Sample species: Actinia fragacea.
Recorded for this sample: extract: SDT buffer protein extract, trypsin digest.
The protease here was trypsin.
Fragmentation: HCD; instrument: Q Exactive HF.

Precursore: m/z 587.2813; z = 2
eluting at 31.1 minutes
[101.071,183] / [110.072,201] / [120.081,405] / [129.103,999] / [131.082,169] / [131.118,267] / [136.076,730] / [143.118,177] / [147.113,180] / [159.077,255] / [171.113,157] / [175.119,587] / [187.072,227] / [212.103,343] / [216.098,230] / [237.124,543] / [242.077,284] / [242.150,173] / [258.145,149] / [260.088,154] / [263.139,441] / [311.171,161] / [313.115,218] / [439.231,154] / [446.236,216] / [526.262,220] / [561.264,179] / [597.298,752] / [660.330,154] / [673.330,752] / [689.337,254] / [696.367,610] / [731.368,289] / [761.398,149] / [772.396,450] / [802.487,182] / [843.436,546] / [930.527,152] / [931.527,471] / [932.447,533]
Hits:
- ADSQVFSYTR	99%
Modifications: none | Molecular formula: C51H76N14O18 | Theoretical neutral mass: 1172.5462 Da | Explained intensity: 30% | Backbone bonds with an ion: 6 of 9 | Protein: Neutral and basic amino acid transport protein rBAT-like (LOC116304662, A0A6P8ITS1) | Residues: 495-504 | Observed mass: 1172.548 Da | Peptide ends: one end was not made by the enzyme | Order not shown by the fragments: A1-D2, S3-Q4, Y8-T9
Fragment ions: 101.071: imm Q, 120.081: imm F, 136.076: imm Y, 159.077: a2, 175.119: y1, 187.072: b2, 439.231: y3, 526.262: y4, 673.330: y5, 772.396: y6